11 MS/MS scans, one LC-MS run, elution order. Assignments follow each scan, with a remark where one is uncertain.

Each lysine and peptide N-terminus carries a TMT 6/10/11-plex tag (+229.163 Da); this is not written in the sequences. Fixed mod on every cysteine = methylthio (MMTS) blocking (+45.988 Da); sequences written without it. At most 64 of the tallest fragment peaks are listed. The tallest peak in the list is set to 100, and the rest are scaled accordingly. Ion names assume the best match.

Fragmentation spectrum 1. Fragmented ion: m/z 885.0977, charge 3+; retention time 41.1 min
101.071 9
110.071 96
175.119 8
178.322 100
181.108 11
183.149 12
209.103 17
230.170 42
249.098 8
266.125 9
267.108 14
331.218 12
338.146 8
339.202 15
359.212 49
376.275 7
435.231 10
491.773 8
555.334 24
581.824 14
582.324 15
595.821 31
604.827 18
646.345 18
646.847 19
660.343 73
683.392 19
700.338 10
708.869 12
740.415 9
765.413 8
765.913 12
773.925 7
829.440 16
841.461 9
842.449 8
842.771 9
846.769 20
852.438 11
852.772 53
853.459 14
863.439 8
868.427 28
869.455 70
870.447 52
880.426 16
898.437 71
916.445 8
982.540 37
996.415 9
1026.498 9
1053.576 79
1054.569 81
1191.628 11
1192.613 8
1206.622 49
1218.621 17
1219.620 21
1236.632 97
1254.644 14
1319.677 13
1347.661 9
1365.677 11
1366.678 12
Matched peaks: 359.212 is b1, 555.334 is b3, 683.392 is b4, 740.415 is b5, 869.455 is b6, 982.540 is b7, 1053.576 is b8, 595.821 is b9(2+), 1365.677 is y13-H3PO4, 331.218 is a1, 841.461 is a6, 852.438 is precursor-H3PO4(3+), 339.202 is internal-QPL, 101.071 is immonium Q, 110.071 is immonium H, 230.170 is cleaved tag, 1366.678 is y13-H3PO4 iso1
Proposed sequence: EPVQGEIAHQPLQPTGPSS[Phospho]RES
Certainty: 40%
Other contenders: EPVQGEIAHQPLQPTGPS[Phospho]SRES (35%); EPVQGEIAHQPLQPT[Phospho]GPSSRES (15%)
These differ only in where the modification sits.
From protein: Histidine-rich calcium-binding protein (Hrc, Q9WVE4) | Location: 499-520

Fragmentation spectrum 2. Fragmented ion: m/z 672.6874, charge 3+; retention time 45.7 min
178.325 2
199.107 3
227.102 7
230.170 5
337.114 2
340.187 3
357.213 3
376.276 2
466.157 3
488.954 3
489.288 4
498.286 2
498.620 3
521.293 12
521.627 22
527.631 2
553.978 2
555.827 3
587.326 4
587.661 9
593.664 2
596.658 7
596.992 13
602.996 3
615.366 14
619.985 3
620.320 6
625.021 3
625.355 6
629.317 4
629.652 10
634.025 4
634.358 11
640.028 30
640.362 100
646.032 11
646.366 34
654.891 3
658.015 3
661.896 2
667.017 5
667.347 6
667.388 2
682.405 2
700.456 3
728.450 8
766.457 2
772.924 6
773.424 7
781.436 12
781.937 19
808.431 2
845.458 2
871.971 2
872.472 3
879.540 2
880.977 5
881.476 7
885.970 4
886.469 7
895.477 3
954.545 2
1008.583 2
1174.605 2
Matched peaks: 357.213 is y3, 615.366 is b5, 728.450 is b6, 954.545 is b8, 555.827 is b9(2+), 682.405 is b11(2+), 340.187 is y3-NH3, 808.431 is y7-H3PO4, 781.436 is b13-H3PO4(2+), 700.456 is a6, 640.028 is precursor-H3PO4(3+), 667.017 is precursor-NH3(3+), 230.170 is cleaved tag, 667.347 is precursor-NH3(3+) iso1, 781.937 is b13-H3PO4(2+) iso1
Proposed sequence: GLGTGLPERPRES[Phospho]PQL
Certainty: 80%
Other contenders: something else (20%)

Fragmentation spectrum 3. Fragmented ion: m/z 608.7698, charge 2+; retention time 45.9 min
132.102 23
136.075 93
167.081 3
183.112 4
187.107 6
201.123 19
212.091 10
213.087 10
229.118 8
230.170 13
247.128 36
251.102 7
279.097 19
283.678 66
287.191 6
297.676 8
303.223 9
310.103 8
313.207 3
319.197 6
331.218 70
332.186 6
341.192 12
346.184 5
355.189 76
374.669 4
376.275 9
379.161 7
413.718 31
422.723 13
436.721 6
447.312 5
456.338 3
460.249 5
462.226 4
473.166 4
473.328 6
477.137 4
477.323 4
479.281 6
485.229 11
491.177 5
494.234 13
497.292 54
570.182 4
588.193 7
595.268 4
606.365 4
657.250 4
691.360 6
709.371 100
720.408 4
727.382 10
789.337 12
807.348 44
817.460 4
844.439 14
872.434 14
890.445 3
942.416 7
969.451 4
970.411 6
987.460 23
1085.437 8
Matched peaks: 132.102 is y1, 247.128 is y2, 331.218 is b1, 595.268 is b3, 807.348 is b5, 970.411 is b6, 1085.437 is b7, 229.118 is y2-H2O, 497.292 is b3-H3PO4, 709.371 is b5-H3PO4, 789.337 is b5-H2O, 872.434 is b6-H3PO4, 987.460 is b7-H3PO4, 303.223 is a1, 942.416 is a6, 213.087 is internal-PD, 251.102 is internal-DY-CO, 279.097 is internal-DY, 477.137 is internal-PS[Phospho]PD, 491.177 is internal-PDYD, 136.075 is immonium Y, 230.170 is cleaved tag
Proposed sequence: TPS[Phospho]PDYDL
Certainty: 99%
Other contenders: none found
Modifications: phosphorylation on S3 | Chemical formula: C48[13C]4H79N9[15N]O21P | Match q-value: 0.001 | From protein: Titin (Ttn, A2ASS6) | Location: 33859-33866

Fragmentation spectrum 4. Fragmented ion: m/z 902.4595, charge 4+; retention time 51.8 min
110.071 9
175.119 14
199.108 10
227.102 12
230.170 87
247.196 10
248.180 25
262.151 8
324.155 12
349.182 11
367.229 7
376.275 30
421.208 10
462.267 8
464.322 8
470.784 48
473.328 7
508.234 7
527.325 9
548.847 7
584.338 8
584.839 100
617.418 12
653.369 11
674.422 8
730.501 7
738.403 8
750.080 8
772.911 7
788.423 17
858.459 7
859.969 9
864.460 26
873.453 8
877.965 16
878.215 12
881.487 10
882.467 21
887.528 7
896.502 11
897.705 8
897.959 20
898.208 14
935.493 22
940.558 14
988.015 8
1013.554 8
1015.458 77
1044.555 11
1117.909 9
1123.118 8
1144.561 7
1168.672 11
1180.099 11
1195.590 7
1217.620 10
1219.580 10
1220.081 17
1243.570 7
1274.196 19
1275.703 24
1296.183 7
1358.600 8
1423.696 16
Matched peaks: 175.119 is y1, 262.151 is y2, 349.182 is y3, 462.267 is y4, 1015.458 is y8, 508.234 is y8(2+), 1243.570 is y10, 1358.600 is y11, 1219.580 is y19(2+), 367.229 is b1, 940.558 is b4, 470.784 is b4(2+), 527.325 is b5(2+), 1168.672 is b6, 584.839 is b6(2+), 653.369 is b7(2+), 750.080 is b14(3+), 788.423 is b15(3+), 1296.183 is b17(2+), 864.460 is b17(3+), 897.705 is precursor-H2O(4+), 897.959 is precursor-NH3(4+), 110.071 is immonium H, 230.170 is cleaved tag, 898.208 is precursor-NH3(4+) iso1, 1220.081 is y19(2+) iso1
Proposed sequence: HKTDLN[Deamidated]HENLKGGDDLDPNY[Phospho]VLSSR with an M+1 precursor
Certainty: 90%
Other contenders: none found
Modifications: deamidation on N6 and phosphorylation on Y20 | Chemical formula: C144[13C]12H249N39[15N]3O53P | From protein: Creatine kinase M-type (Ckm, P07310) | Location: 106-130

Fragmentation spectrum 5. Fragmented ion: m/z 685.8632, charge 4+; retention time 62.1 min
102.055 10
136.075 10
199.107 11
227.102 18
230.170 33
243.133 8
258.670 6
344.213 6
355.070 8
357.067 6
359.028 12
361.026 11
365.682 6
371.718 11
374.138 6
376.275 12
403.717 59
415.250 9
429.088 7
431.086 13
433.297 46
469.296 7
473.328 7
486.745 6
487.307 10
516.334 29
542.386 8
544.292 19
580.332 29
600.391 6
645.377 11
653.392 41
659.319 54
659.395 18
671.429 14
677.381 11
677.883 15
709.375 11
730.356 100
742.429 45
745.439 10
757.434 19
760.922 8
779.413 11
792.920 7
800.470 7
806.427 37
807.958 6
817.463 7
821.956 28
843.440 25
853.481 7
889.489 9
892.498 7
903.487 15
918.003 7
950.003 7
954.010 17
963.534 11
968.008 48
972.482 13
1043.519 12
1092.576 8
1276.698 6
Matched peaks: 376.275 is y1, 433.297 is y2, 580.332 is y3, 709.375 is y4, 806.427 is y5, 403.717 is y5(2+), 792.920 is y9(2+), 344.213 is b1, 415.250 is b2, 544.292 is b3, 659.319 is b4, 730.356 is b5, 843.440 is b6, 972.482 is b7, 1043.519 is b8, 757.434 is b10(2+), 821.956 is b11(2+), 903.487 is b12(2+), 968.008 is b13(2+), 516.334 is y3-CH4SO, 645.377 is y4-CH4SO, 742.429 is y5-CH4SO, 371.718 is y5-CH4SO(2+), 760.922 is y9-CH4SO(2+), 199.107 is internal-EP-CO, 227.102 is internal-EP, 243.133 is internal-IE, 374.138 is internal-PEM[Oxidation], 469.296 is internal-KE-H2O, 487.307 is internal-KE, 542.386 is internal-ALK, 600.391 is internal-LKE, 671.429 is internal-EALK, 779.413 is internal-KEYE, 102.055 is immonium E, 136.075 is immonium Y, 230.170 is cleaved tag
Proposed sequence: NAES[Formyl]AIEALKEYEPEM[Oxidation]GK
Certainty: 90%
Other contenders: none found
Modifications: formylation on S4 and oxidation on M16 | Chemical formula: C111[13C]12H197N24[15N]3O40S | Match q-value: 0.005 | From protein: Sarcoplasmic/endoplasmic reticulum calcium ATPase 3 (Atp2a3, Q64518) | Location: 111-128

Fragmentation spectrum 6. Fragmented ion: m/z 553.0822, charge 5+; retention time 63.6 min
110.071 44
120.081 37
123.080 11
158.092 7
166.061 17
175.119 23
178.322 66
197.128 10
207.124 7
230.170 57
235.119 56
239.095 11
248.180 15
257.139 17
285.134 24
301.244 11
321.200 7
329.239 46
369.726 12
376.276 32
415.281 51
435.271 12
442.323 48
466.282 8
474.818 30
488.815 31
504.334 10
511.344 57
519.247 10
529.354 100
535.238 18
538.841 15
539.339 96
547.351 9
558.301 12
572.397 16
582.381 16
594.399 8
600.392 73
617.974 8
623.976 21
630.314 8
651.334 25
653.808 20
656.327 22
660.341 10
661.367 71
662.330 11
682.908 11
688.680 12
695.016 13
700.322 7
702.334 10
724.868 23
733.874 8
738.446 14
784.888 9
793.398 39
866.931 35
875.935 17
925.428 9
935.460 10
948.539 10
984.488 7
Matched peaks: 175.119 is y1, 435.271 is y3, 661.367 is y5, 700.322 is y11(2+), 329.239 is b1, 442.323 is b2, 529.354 is b3, 600.392 is b4, 466.282 is b7(2+), 158.092 is y1-NH3, 651.334 is y11-H3PO4(2+), 724.868 is y12-H3PO4(2+), 793.398 is y13-H3PO4(2+), 866.931 is y14-H3PO4(2+), 935.460 is y15-H3PO4(2+), 511.344 is b3-H2O, 582.381 is b4-H2O, 301.244 is a1, 572.397 is a4, 207.124 is internal-PH-CO, 235.119 is internal-PH, 257.139 is internal-HF-CO, 285.134 is internal-HF, 519.247 is internal-PHFH, 110.071 is immonium H, 120.081 is immonium F, 230.170 is cleaved tag
Proposed sequence: VLSAPPHFHFGQT[Phospho]N[Deamidated]RTPEFLR
Certainty: 50%
Other contenders: VLSAPPHFHFGQ[Deamidated]T[Phospho]NRTPEFLR (40%)
From protein: Elongation factor 1-gamma (Eef1g, Q9D8N0) | Location: 31-51

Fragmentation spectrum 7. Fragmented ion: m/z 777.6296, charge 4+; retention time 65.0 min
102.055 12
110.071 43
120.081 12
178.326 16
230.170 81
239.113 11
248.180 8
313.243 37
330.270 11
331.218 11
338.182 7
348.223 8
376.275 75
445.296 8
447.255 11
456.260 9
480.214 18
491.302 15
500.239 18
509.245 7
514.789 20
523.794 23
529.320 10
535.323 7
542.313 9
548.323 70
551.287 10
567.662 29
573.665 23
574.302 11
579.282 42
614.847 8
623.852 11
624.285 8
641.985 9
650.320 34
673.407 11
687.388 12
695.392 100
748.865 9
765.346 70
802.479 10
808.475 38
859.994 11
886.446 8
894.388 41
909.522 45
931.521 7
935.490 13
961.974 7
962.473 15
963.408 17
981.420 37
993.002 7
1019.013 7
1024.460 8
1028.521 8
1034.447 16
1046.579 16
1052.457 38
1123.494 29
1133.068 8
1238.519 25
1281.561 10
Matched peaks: 376.275 is y1, 491.302 is y2, 548.323 is y3, 695.392 is y4, 808.475 is y5, 909.522 is y6, 1046.579 is y7, 523.794 is y7(2+), 623.852 is y9(2+), 802.479 is y10(2+), 535.323 is y10(3+), 859.994 is y11(2+), 573.665 is y11(3+), 331.218 is b1, 480.214 is b2, 579.282 is b3, 650.320 is b4, 765.346 is b5, 894.388 is b6, 981.420 is b7, 1052.457 is b8, 1123.494 is b9, 1238.519 is b10, 514.789 is y7-H2O(2+), 614.847 is y9-H2O(2+), 1019.013 is y14-NH3(2+), 963.408 is b7-H2O, 1034.447 is b8-H2O, 551.287 is a3, 1024.460 is a8, 239.113 is internal-HT, 338.182 is internal-SLH, 445.296 is internal-KS, 673.407 is internal-DKSL, 102.055 is immonium E, 110.071 is immonium H, 120.081 is immonium F, 230.170 is cleaved tag
Proposed sequence: TCVADESAAN[Deamidated]CDKSLHTLFGDK with an M+2 precursor
Certainty: 80%
Other contenders: TCVADESAANCDKSLHTLFGDK with an M+3 precursor (10%)
The extra dalton could be deamidation or an isotope peak.
From protein: Albumin (Alb, P07724) | Location: 76-97

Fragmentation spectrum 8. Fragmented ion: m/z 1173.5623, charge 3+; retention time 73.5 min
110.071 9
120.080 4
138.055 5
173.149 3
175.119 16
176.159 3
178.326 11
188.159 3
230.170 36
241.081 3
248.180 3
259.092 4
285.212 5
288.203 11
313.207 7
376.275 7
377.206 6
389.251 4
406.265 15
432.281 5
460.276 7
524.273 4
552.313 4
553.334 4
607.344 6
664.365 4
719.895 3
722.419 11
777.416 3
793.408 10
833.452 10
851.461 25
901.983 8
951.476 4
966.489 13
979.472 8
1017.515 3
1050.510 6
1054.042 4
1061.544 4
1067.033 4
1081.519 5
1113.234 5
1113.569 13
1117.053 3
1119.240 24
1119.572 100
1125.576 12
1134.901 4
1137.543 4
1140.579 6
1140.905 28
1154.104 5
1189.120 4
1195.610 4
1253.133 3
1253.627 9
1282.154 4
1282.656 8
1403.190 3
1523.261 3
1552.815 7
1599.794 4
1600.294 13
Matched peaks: 175.119 is y1, 288.203 is y2, 389.251 is y3, 552.313 is y4, 722.419 is y6, 851.461 is y7, 966.489 is y8, 1081.519 is y9, 719.895 is y10(2+), 1552.815 is y11, 833.452 is y12(2+), 901.983 is y13(2+), 377.206 is b1, 524.273 is b2, 1054.042 is y16-NH3(2+), 1189.120 is y19-H3PO4(2+), 1282.154 is y21-H3PO4(2+), 460.276 is b2-CH4SO, 607.344 is b3-CH4SO, 664.365 is b4-CH4SO, 793.408 is b5-CH4SO, 979.472 is b7-CH4SO, 1050.510 is b8-CH4SO, 1140.579 is precursor-H3PO4(3+), 110.071 is immonium H, 120.080 is immonium F, 230.170 is cleaved tag, 1140.905 is precursor-H3PO4(3+) iso1, 1282.656 is y21-H3PO4(2+) iso1
Proposed sequence: M[Oxidation]FFGEGQ[Deamidated]AS[Phospho]LSFSHLNKDDEGLYTLR with an M+1 precursor
Certainty: 45%
Other contenders: M[Oxidation]FFGEGQAS[Phospho]LSFSHLNKDDEGLYTLR with an M+2 precursor (20%); M[Oxidation]FFGEGQASLSFS[Phospho]HLNKDDEGLYTLR with an M+2 precursor (10%); M[Oxidation]FFGEGQASLS[Phospho]FSHLNKDDEGLYTLR with an M+2 precursor (10%)
From protein: Myomesin 2 (Myom2, Q14BI5) | Location: 331-356

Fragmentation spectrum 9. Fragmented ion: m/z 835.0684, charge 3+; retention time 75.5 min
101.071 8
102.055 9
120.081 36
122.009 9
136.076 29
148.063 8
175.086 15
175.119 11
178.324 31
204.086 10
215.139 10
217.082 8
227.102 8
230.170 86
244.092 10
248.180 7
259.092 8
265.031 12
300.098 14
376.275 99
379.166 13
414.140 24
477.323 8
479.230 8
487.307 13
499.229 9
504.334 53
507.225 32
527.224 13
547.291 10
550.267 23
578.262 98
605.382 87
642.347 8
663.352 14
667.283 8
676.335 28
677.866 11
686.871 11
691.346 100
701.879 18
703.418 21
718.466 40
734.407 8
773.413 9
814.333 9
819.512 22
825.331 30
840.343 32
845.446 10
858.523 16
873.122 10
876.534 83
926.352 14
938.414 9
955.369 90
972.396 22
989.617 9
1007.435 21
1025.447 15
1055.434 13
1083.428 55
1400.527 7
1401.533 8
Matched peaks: 376.275 is y1, 504.334 is y2, 605.382 is y3, 718.466 is y4, 819.512 is y5, 876.534 is y6, 989.617 is y7, 379.166 is b1, 507.225 is b2, 578.262 is b3, 691.346 is b4, 840.343 is b5, 955.369 is b6, 1083.428 is b7, 1400.527 is b9, 487.307 is y2-NH3, 858.523 is y6-H2O, 701.879 is y10-H2O(2+), 479.230 is a2, 550.267 is a3, 663.352 is a4, 1055.434 is a7, 215.139 is internal-TL, 244.092 is internal-DQ, 265.031 is internal-CD, 101.071 is immonium Q, 230.170 is cleaved tag, 1401.533 is b9 iso1
Proposed sequence: CQAICDQW[Oxidation]DNLGTLTQK
Certainty: 75%
Other contenders: something else (25%)

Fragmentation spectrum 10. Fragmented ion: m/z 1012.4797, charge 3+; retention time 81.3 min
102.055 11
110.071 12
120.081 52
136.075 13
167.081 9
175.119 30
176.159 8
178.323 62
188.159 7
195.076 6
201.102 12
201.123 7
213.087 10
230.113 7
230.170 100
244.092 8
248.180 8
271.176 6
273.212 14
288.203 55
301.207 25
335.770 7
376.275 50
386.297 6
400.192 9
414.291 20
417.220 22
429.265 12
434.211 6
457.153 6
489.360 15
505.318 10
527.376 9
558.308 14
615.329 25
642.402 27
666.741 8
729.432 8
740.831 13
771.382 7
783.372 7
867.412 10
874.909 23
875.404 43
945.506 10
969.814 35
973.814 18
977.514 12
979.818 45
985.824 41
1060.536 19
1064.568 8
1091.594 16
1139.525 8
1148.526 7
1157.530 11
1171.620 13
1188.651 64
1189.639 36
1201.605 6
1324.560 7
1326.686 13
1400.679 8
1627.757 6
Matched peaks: 175.119 is y1, 288.203 is y2, 1091.594 is y10, 1188.651 is y11, 301.207 is b1, 414.291 is b2, 527.376 is b3, 642.402 is b4, 729.432 is b5, 945.506 is b7, 1060.536 is b8, 1324.560 is b10, 740.831 is b11(2+), 271.176 is y2-NH3, 977.514 is y9-NH3, 1171.620 is y11-NH3, 1148.526 is y21-H3PO4(2+), 875.404 is b14-H3PO4(2+), 273.212 is a1, 386.297 is a2, 979.818 is precursor-H3PO4(3+), 102.055 is immonium E, 120.081 is immonium F, 230.170 is cleaved tag
Proposed sequence: ALLDSSEN[Deamidated]CDRLS[Phospho]SPPGLFGAFNIR
Certainty: 90%
Other contenders: none found
Modifications: deamidation on N8 and phosphorylation on S13 | Chemical formula: C125[13C]4H205N33[15N]O44PS2 | From protein: Regulation of nuclear pre-mRNA domain-containing protein 2 (Rprd2, Q6NXI6) | Location: 914-938

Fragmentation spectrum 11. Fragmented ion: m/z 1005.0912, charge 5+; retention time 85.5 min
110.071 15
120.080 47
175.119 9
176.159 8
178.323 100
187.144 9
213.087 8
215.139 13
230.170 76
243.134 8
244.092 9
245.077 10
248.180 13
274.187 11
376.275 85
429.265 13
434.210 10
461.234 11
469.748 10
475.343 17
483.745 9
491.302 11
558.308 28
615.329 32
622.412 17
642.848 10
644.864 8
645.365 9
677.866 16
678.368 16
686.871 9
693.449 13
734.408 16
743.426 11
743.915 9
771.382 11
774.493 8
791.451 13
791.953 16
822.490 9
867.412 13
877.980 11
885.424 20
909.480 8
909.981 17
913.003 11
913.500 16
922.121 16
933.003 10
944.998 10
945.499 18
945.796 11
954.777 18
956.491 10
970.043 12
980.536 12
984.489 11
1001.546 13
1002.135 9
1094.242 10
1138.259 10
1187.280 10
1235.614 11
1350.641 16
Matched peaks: 376.275 is y1, 491.302 is y2, 774.493 is y5, 429.265 is b3, 558.308 is b4, 615.329 is b5, 771.382 is b7-H3PO4, 885.424 is b8-H3PO4, 984.489 is b9-H3PO4, 120.080 is immonium F, 230.170 is cleaved tag
Proposed sequence: AGAEGS[Phospho]SNVFSM[Oxidation]FDQTQIQEFKEAFTVIDQN[Deamidated]RDGIIDK with an M+1 precursor
Certainty: 45%
Other contenders: AGAEGSS[Phospho]NVFSM[Oxidation]FDQTQIQEFKEAFTVIDQNRDGIIDK with an M+2 precursor (10%); AGAEGS[Phospho]SNVFSM[Oxidation]FDQTQIQEFKEAFTVIDQNRDGIIDK with an M+2 precursor (10%); AGAEGS[Phospho]SNVFSM[Oxidation]FDQTQIQEFKEAFTVIDQ[Deamidated]NRDGIIDK with an M+1 precursor (10%); something else (25%)

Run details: Material from Mus musculus was analysed. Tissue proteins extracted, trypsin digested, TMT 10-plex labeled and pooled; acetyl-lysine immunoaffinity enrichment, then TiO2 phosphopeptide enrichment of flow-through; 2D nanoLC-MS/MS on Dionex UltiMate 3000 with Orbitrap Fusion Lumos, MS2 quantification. The sample: strain: C57BL/6J; material: quadriceps muscle; extract: TiO2 phosphopeptide enrichment (acetyl-lysine flow-through); sex: female; mixed groups: young, aged, aged + Corylin, pooled reference. Proteolysis was carried out with trypsin. Which instrument? Orbitrap Fusion Lumos.